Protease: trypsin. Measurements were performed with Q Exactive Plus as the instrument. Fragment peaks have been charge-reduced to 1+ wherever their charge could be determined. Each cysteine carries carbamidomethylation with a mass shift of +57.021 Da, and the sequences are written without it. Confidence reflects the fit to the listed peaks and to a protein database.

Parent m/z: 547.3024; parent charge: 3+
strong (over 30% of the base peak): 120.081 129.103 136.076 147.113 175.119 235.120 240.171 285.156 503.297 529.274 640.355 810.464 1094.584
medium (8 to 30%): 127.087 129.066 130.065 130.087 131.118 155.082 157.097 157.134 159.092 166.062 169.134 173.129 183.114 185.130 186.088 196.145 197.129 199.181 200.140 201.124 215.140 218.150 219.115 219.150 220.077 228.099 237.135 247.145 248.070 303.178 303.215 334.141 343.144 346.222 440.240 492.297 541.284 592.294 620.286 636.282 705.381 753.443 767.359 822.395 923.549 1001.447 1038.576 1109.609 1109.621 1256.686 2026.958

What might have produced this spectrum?
1. VGQVFADLGISLHGAR 99%

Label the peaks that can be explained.
y1 = 175.12, y3 = 303.18, y4 = 440.24, y6 = 640.36, y7 = 753.44, y8 = 810.46, y9 = 923.55, y10 = 1038.58, y11 = 1109.61, y12 = 1256.69, b2 = 157.10, b3 = 285.16, a2 = 129.10, int. FAD = 334.14, Imm-F = 120.08

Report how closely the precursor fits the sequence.
With a calculated m/z of 547.3020, the error comes to +0.7 ppm.